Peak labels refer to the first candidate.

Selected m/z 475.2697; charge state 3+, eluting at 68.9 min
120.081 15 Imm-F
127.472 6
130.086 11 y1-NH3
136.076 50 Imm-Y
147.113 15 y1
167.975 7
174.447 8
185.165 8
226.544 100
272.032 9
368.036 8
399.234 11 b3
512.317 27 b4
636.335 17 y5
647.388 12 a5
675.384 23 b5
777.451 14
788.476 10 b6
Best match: RLELYLVENFK
Posterior probability: 99%
Modifications: none
Calculated mass: 1422.7871 Da
Precursor mass error: +0.1 ppm
Explained intensity: 54%
Bond coverage: 5 of 10
Stretches of unproven order: R1-E3, V7-F10

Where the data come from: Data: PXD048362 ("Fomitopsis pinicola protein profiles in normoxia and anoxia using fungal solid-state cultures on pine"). The sample originates from Fomitopsis pinicola. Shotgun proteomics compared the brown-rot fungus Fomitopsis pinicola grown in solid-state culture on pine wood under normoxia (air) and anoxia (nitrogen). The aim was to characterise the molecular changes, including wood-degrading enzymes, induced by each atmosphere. Proteins were subjected to digestion with trypsin. Recorded on Orbitrap Exploris 480.